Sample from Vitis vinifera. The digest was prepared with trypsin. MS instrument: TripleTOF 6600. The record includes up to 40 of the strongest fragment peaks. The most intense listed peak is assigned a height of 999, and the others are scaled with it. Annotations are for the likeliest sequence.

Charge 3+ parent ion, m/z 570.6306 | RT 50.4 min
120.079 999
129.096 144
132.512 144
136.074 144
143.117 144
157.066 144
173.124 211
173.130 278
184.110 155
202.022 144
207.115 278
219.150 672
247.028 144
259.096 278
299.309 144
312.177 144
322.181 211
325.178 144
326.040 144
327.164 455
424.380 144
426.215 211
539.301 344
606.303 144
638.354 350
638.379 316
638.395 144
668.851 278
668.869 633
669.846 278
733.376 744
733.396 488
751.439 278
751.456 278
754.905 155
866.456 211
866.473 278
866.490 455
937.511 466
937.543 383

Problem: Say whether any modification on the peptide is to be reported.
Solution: Yes. The peptide carries the following: carbamidomethylation on C6.

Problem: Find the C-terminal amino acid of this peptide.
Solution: R (arginine).

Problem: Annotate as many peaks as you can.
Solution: y2 = 312.18; y3 = 426.22; y4 = 539.30; y5 = 638.38; y6 = 751.46; y7 = 866.49; y8 = 937.51; y11(2+) = 669.85; y13(2+) = 754.91; b3 = 259.10

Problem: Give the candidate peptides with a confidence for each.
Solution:
* SNGIQC(+57.02)IADIVINHR, 99%

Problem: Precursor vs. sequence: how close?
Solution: m/z (calc) = 570.6299; error = +1.2 ppm.